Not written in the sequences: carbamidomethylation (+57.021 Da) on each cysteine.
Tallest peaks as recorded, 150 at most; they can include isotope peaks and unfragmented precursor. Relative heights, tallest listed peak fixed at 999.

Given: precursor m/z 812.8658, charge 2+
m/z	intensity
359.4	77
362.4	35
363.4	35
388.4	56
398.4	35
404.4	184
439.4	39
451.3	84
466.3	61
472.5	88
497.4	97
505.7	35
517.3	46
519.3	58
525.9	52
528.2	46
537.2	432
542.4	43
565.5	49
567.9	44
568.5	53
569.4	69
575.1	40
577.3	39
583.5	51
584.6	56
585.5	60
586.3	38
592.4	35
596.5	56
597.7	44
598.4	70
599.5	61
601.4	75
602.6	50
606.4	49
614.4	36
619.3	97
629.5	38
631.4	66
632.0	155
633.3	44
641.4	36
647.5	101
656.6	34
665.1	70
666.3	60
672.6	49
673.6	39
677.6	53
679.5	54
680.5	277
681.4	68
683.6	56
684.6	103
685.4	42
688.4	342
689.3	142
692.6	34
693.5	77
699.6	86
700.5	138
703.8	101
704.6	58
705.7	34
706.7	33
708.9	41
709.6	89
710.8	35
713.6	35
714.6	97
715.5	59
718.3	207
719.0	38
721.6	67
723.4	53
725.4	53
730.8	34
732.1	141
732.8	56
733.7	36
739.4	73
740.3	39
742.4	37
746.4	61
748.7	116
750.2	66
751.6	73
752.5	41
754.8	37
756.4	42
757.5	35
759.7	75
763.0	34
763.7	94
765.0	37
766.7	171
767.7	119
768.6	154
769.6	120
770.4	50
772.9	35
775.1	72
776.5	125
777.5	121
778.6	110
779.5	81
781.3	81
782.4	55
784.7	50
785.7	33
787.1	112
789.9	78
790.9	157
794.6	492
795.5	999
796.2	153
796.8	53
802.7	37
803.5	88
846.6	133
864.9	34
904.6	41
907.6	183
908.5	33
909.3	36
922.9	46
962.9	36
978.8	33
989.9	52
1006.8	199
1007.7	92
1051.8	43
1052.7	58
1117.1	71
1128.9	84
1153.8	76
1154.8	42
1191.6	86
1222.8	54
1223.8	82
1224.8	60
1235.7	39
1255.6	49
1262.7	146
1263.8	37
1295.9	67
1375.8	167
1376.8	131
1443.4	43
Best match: DQDLFVQNCAALSSG
Chance of being right: 90%
Mods: only the fixed ones
Molecular formula: C67H105N19O26S
Calculated mass: 1623.7199 Da
Mass error: -1.7 ppm
Matched intensity: 16%
Source protein: Microfibril-associated glycoprotein 4 (MFAP4, P55083)
Taxon: Homo sapiens
Measured neutral mass: 1623.717 Da
Termini: one end was not made by the enzyme
Order not shown by the fragments: D1-D3, N8-A10, S13-G15
Identified fragments: 907.6 = y9, 1006.8 = y10, 1153.8 = y11, 359.4 = b3, 472.5 = b4, 619.3 = b5, 718.3 = b6, 846.6 = b7, 1191.6 = b10, 1262.7 = b11, 1375.8 = b12, 601.4 = b5-H2O, 700.5 = b6-H2O, 908.5 = y9 M+1, 1007.7 = y10 M+1, 1154.8 = y11 M+1, 1263.8 = b11 M+1, 1376.8 = b12 M+1

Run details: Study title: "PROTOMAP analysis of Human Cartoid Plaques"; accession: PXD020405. The sample was taken from Homo sapiens. The sample: material: carotid atherosclerotic plaque tissue; clinical group: carotid atherosclerosis; method: SDS-PAGE in-gel tryptic digest, label-free LC-MS/MS; fraction: gel band 15. Digestion enzyme: trypsin. MS2 fragmentation method: CID. Low-resolution MS/MS; allow 0.5 m/z on fragment masses.